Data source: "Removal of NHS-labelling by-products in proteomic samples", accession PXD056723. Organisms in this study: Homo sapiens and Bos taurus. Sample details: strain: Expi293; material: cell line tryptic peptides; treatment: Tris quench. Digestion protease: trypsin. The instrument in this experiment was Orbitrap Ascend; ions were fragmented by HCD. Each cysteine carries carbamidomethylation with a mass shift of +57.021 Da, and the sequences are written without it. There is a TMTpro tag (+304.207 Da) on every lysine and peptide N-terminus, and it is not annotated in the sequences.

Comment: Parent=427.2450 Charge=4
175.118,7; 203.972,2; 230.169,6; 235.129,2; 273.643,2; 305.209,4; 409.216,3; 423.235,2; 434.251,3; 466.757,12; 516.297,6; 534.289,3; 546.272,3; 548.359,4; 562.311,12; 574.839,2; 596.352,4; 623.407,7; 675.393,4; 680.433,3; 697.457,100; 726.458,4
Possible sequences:
  EAGLVAQHPPARR	secure, 99%
Modified residues: only the fixed ones; Formula: C68[13C]7H125N23[15N]2O20; Mass error: -11.7 ppm; Matched intensity: 27%; Bonds covered: 6 of 12; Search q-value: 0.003; Organism: Homo sapiens; Precursor neutral mass: 1704.951 Da; Order not shown by the fragments: A2-G3, A6-H8, P9-R12
Peak annotations: y1 = 175.118 | intact tag = 305.209 | b1 = 434.251 | y8^2+ = 466.757 | y9^2+ = 516.297 | b3 = 562.311 | y5 = 596.352 | b4 = 675.393